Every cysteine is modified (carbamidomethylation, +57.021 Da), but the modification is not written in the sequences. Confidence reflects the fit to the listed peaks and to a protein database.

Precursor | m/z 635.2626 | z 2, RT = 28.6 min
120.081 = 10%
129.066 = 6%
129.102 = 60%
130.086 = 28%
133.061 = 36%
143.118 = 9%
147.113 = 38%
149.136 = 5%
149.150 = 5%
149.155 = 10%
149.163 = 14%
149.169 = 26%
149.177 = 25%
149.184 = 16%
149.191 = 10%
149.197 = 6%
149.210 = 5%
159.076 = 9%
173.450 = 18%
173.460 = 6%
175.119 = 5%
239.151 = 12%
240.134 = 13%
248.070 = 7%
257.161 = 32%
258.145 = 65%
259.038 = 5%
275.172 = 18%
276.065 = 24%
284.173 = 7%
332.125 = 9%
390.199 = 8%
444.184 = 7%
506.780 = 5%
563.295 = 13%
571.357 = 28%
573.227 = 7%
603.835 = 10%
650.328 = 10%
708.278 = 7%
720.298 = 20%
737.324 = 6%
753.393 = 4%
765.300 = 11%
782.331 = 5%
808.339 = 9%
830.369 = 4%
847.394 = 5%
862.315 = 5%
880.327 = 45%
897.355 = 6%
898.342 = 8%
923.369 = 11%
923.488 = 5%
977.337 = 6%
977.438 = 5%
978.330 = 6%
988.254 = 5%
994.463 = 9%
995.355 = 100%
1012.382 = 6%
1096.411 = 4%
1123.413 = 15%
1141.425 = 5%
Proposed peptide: DCFERGDN[Deamidated]QK
Certainty: 99%
Theoretical neutral mass: 1268.5092 Da; Matched intensity: 55%; Bond coverage: 7 of 9; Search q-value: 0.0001; Species: Fusobacterium nucleatum; Neutral mass: 1268.511 Da; Stretches of unproven order: D1-C2, E4-R5
Marked peaks:
120.081 = 10% imm(F)
129.066 = 6% ?
129.102 = 60% y(1)-H2O+
130.086 = 28% y(1)-NH3+
133.061 = 36% ?
143.118 = 9% ?
147.113 = 38% y(1)+
149.136 = 5% ?
149.150 = 5% ?
149.155 = 10% ?
149.163 = 14% ?
149.169 = 26% ?
149.177 = 25% ?
149.184 = 16% ?
149.191 = 10% ?
149.197 = 6% ?
149.210 = 5% ?
159.076 = 9% ?
173.450 = 18% ?
173.460 = 6% ?
175.119 = 5% ?
239.151 = 12% ?
240.134 = 13% ?
248.070 = 7% a(2)+
257.161 = 32% y(2)-H2O+
258.145 = 65% y(2)-NH3+
259.038 = 5% ?
275.172 = 18% y(2)+
276.065 = 24% b(2)+
284.173 = 7% ?
332.125 = 9% ?
390.199 = 8% y(3)+
444.184 = 7% int. RGDN[Deamidated]
506.780 = 5% ?
563.295 = 13% ?
571.357 = 28% ?
573.227 = 7% ?
603.835 = 10% ?
650.328 = 10% ?
708.278 = 7% b(5)+
720.298 = 20% ?
737.324 = 6% ?
753.393 = 4% ?
765.300 = 11% b(6)+
782.331 = 5% ?
808.339 = 9% ?
830.369 = 4% y(7)-NH3+
847.394 = 5% y(7)+
862.315 = 5% b(7)-H2O+
880.327 = 45% b(7)+
897.355 = 6% ?
898.342 = 8% ?
923.369 = 11% ?
923.488 = 5% ?
977.337 = 6% b(8)-H2O+
977.438 = 5% y(8)-NH3+
978.330 = 6% b(8)-NH3+
988.254 = 5% ?
994.463 = 9% y(8)+
995.355 = 100% b(8)+
1012.382 = 6% ?
1096.411 = 4% ?
1123.413 = 15% b(9)+
1141.425 = 5% ?

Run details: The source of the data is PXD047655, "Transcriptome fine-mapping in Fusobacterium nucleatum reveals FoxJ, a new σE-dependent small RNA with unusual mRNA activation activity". The sample was taken from Fusobacterium nucleatum subsp. nucleatum ATCC 23726. Conditions of this sample: strain: ATCC 23726; material: cells; genome: NZ_CP028109.1. Proteins were proteolysed with trypsin. These are HCD spectra acquired on Orbitrap Fusion.